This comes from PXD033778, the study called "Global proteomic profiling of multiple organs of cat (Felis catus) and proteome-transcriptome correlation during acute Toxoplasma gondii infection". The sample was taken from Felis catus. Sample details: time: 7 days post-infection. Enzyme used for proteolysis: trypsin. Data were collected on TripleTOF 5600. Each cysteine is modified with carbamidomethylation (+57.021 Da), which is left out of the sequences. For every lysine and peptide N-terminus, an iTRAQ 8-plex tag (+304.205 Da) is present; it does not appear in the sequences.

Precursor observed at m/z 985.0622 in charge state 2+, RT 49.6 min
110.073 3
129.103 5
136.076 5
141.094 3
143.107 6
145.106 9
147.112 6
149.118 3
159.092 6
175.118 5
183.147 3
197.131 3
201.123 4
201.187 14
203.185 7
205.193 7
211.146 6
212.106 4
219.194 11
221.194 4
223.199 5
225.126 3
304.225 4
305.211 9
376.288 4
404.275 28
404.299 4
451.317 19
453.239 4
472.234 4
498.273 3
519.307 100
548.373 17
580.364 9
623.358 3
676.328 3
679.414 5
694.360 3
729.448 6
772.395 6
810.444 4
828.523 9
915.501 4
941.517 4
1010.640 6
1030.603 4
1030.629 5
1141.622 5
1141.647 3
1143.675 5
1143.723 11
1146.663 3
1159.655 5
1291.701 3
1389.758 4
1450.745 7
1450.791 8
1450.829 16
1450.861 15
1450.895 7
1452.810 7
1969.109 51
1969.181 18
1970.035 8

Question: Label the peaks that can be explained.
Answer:
y1 +K	451.317
y2 +E	580.364
y5 +MMV	941.517
y7 +SL	1141.622
y10 +PLV	1450.829
b1 +V	404.275
b2 +D	519.307
b4 +PL	729.448
b5 +V	828.523
b8 +SLM	1159.655
b10 +MV	1389.758
b8-H2O	1141.647
a1	376.288
tag ion	305.211

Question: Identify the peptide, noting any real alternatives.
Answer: VDPLVSLMMVEK (confidence 99%)

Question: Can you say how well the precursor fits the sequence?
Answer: Calculated m/z 985.0697 implies an error of -7.6 ppm.